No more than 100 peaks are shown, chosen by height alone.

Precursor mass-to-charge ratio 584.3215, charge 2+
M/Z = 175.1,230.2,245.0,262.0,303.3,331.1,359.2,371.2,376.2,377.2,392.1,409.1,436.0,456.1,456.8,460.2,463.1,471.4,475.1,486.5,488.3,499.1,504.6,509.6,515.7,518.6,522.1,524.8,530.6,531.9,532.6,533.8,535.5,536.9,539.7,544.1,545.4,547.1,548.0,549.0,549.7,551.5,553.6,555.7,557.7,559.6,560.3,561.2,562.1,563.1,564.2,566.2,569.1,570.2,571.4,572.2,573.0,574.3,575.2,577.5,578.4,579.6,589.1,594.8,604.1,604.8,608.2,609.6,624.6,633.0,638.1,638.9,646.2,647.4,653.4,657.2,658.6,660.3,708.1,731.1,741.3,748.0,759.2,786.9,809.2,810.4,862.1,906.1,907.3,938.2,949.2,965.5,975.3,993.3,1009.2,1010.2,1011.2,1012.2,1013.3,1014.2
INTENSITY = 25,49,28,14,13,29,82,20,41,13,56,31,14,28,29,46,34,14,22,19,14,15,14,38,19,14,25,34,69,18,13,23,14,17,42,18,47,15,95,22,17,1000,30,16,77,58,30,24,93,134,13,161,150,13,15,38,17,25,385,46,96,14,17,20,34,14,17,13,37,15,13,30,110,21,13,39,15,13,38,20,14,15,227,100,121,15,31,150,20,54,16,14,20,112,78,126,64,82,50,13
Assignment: [+229.1629]-ETWLFSR, fairly confident, 95%
Modified residues: a TMT 6/10/11-plex tag on the N-terminus | Chemical formula: C52[13C]4H83N12[15N]O14 | Calculated mass: 1166.6287 Da | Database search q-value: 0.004 | Measured neutral mass: 1166.628 Da
Fragment assignments:
ion	m/z
y1	175.1
y2-NH3	245.0
a1	331.1
b1	359.2
y3-NH3	392.1
y3	409.1
b2	460.2
y4	522.1
prec-H2O 2+	575.2
b3	646.2
b3 M+1	647.4
y5	708.1
b4	759.2
y6	809.2
y6 M+1	810.4
b5	906.1
b6-H2O	975.3
b6	993.3

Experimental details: In terms of species, the sample is from Mus musculus. Enzyme: trypsin. Which fragmentation method? CID. Expect fragment mass errors of up to 0.5 m/z.